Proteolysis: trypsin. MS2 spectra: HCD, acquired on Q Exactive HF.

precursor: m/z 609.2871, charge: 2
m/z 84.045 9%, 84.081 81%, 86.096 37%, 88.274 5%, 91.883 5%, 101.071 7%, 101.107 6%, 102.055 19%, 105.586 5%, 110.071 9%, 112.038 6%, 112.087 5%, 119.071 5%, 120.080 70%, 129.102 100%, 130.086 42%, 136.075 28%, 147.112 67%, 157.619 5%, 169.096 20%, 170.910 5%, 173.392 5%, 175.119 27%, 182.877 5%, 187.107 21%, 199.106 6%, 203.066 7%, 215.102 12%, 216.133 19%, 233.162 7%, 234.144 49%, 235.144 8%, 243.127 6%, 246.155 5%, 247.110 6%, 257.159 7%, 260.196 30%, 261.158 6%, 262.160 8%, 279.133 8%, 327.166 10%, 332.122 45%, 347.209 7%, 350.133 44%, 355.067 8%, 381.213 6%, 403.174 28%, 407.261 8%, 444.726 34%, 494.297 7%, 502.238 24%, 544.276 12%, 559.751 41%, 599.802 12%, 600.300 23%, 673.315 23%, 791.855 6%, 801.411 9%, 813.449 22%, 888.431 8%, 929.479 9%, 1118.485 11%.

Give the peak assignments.
y1 147.112; y2 234.144; y3 381.213; y4 544.276; y5 673.315; y6 801.411; y7²⁺ 444.726; y8²⁺ 502.238; y9 1118.485; y9²⁺ 559.751; b2 215.102; y1-H2O 129.102; y1-NH3 130.086; y2-H2O 216.133; a2 187.107; internal-DS 203.066; E-H2O immonium 84.045; K-NH3 immonium 84.081; K immonium 101.107; E immonium 102.055; F immonium 120.080; Y immonium 136.075

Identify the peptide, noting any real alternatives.
VDDSKEYFSK (almost certain)